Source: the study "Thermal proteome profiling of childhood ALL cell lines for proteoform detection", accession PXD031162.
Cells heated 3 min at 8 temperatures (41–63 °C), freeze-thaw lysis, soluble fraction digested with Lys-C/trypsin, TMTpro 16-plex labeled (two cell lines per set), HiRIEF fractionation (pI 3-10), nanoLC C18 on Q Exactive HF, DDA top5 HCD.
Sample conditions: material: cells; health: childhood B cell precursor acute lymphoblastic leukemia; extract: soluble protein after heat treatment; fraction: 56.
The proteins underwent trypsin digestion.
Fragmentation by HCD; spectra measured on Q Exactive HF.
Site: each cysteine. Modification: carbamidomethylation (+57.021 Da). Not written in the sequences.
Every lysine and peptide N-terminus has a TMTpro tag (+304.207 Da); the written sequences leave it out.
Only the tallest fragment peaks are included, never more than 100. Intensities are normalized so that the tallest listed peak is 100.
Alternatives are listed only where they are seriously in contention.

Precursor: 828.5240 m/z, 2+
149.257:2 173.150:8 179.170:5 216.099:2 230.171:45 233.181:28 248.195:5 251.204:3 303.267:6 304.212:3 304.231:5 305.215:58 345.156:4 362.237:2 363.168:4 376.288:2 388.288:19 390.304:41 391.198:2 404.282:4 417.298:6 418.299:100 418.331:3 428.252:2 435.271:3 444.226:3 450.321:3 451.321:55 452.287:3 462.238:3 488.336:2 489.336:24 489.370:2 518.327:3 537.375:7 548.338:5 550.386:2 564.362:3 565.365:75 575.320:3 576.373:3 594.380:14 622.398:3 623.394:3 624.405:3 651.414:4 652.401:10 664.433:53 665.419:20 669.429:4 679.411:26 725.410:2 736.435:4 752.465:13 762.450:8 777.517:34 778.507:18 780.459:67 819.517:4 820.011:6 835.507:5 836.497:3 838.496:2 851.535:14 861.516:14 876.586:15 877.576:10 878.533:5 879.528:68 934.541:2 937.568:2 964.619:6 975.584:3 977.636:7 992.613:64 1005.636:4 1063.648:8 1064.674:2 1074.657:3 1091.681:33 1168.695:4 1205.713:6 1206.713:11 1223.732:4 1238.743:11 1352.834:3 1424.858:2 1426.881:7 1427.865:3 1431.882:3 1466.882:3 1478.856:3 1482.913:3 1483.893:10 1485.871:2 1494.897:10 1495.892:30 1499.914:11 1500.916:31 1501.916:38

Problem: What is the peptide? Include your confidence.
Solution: LFNTVIVNK, 99%

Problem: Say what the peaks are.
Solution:
451.321: y1
664.433: y3
777.517: y4
876.586: y5
977.636: y6
1238.743: y8
418.299: b1
565.365: b2
679.411: b3
780.459: b4
879.528: b5
992.613: b6
1091.681: b7
1205.713: b8
548.338: y2-NH3
762.450: b4-H2O
861.516: b5-H2O
975.584: b6-NH3
1074.657: b7-NH3
390.304: a1
537.375: a2
651.414: a3
752.465: a4
851.535: a5
964.619: a6
819.517: precursor-H2O(2+)
820.011: precursor-NH3(2+)
216.099: internal NT
345.156: internal FNT-H2O
363.168: internal FNT
428.252: internal NTVI
462.238: internal FNTV
305.215: tag ion

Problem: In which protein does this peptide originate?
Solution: Autism susceptibility gene 2 protein (AUTS2, Q8WXX7), residues 239 to 247.

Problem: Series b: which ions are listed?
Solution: b1, b2, b3, b4, b5, b6, b7 and b8.